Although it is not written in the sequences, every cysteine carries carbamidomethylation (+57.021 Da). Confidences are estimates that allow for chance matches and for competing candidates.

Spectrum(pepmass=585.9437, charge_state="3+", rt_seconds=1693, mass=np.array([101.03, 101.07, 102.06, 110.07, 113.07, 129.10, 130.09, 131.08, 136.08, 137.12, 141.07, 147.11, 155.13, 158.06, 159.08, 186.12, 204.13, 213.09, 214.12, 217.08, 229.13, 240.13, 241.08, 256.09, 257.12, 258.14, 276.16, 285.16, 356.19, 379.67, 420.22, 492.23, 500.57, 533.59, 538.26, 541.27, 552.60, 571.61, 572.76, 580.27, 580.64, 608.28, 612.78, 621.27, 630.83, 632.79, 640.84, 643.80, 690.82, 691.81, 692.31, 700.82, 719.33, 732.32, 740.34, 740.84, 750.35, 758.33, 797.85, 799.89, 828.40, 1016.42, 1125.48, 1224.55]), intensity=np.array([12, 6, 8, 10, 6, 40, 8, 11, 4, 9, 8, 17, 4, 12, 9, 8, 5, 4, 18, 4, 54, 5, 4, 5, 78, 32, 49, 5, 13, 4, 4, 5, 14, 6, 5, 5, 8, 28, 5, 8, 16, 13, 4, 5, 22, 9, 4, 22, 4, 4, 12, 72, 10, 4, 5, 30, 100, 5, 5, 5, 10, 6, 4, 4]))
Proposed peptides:
1. [Carbamyl]-GGVVNAAKEEHETDEK	99%
Modifications: carbamylation on the N-terminus | Molecular formula: C71H114N22O30 | Monoisotopic mass: 1754.8071 Da | Mass error: +1.2 ppm | Share of listed intensity explained: 78% | Cleavages seen: 13 of 15 | Neutral mass: 1754.809 Da
Labelled peaks: b1+ 101.03, imm(E) 102.06, imm(H) 110.07, y1-H2O+ 129.10, y1-NH3+ 130.09, y1+ 147.11, b2+ 158.06, int. VN-CO 186.12, int. VN 214.12, int. TD 217.08, a3+ 229.13, b3+ 257.12, y2-H2O+ 258.14, y2+ 276.16, int. VNA 285.16, b4+ 356.19, y6++ 379.67, y4+ 492.23, y13+++ 500.57, y14+++ 533.59, b6+ 541.27, y15+++ 552.60, y9++ 572.76, p-NH3+++ 580.27, y10++ 608.28, y5+ 621.27, b12++ 632.79, y11++ 643.80, y12-H2O++ 691.81, y12-NH3++ 692.31, y12++ 700.82, b14-NH3++ 732.32, b14++ 740.84, y13++ 750.35, y6+ 758.33, y14++ 799.89, y15++ 828.40, y8+ 1016.42

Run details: The sample originates from Homo sapiens. Conditions of this sample: material: cells; strain: 143B.TK- and its rho0 derivative (mixed); method: SILAC labelling, Q Exactive; silac mix: rho0 cells versus parental 143B.TK- cells. The digest was prepared with trypsin. Note that fragmentation was by HCD.